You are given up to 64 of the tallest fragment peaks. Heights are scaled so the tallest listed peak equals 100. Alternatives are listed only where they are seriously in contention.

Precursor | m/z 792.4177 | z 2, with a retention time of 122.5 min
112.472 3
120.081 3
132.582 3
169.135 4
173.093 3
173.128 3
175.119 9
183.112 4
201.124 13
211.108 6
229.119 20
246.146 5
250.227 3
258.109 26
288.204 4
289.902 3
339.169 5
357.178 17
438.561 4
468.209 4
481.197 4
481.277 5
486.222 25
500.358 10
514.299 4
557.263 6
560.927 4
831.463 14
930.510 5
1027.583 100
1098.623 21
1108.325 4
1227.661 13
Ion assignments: y1 +R (175.119), y2 +I (288.204), y4 +LV (500.358), y7 +SED (831.463), y9 +PV (1027.583), y9++ (514.299), y10 +A (1098.623), y11 +E (1227.661), b2 +[Formyl]-SI (229.119), b3 +Q (357.178), b4 +E (486.222), b5 +A (557.263), b2-H2O (211.108), b3-H2O (339.169), b4-H2O (468.209), a2 (201.124), int QE (258.109)
Rank 1: [Formyl]-SIQEAPVSEDLVIR
Certainty: leaning
Close rivals: S[Formyl]IQEAPVSEDLVIR (doubtful)
Too few site-determining ions to place the modification firmly.
Species: Homo sapiens

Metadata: The sample was prepared from Homo sapiens. Sample details: material: immortalized podocytes, streptavidin pulldown; treatment: BioID bait Rac1; genotype: nucleotide-free mutant. The peptides come from proteins digested with trypsin. Tandem mass spectra were obtained on Orbitrap Fusion.